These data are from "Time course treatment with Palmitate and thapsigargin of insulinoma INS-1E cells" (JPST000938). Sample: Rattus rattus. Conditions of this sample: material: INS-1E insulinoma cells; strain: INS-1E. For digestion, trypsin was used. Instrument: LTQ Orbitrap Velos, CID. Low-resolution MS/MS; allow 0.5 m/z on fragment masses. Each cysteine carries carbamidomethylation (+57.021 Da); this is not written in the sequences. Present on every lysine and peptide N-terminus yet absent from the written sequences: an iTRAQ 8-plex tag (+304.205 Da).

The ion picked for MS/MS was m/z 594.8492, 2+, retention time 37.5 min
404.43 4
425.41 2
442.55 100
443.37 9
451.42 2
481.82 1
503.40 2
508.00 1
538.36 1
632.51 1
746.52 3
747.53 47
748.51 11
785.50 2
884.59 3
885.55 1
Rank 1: VVEDPGIR - secure, 98%
Molecular formula: C45[13C]7H89N14[15N]O16 | Share of listed intensity explained: 95% | Backbone bonds with an ion: 4 of 7 | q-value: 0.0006 | Measured neutral mass: 1187.684 Da | Order not fixed by the main ion series: P5-R8
Marked peaks:
404.43,b1
442.55,y4
443.37,y4 13C
503.40,b2
632.51,b3
747.53,b4
748.51,b4 13C
785.50,y7
884.59,b6-NH3
885.55,b6-NH3 13C